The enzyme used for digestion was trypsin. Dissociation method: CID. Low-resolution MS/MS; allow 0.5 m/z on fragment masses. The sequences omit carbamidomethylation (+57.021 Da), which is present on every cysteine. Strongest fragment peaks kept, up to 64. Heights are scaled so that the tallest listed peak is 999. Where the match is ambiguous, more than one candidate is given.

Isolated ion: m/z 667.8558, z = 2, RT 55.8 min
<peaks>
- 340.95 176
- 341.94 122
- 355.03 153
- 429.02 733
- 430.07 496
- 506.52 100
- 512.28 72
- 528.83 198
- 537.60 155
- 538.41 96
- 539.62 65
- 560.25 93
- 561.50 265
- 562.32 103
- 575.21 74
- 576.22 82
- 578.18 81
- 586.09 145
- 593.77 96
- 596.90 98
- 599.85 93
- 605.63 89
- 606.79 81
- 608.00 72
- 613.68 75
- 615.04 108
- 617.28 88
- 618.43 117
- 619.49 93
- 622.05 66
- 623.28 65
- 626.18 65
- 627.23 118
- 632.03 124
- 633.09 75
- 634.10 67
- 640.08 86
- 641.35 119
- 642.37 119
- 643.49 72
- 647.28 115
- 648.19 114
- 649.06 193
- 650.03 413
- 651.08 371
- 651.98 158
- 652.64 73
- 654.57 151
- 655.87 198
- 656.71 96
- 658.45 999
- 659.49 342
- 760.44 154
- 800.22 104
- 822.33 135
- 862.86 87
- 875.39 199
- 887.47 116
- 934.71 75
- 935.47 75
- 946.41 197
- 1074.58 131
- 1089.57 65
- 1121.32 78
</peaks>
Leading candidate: FLQADSLSNLAR
Confidence: confident
Elemental formula: C58H95N17O19 | Theoretical neutral mass: 1333.6990 Da | Mass error: -1.5 ppm | Intensity explained: 19% | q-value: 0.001 | Residues whose order the peaks leave open: F1-L2, S6-L7, S8-L10, A11-R12
Fragment ions: y5 560.25, y7 760.44, y8 875.39, y9 946.41, y10 1074.58, b5 575.21, b10 1089.57, precursor-H2O++ 658.45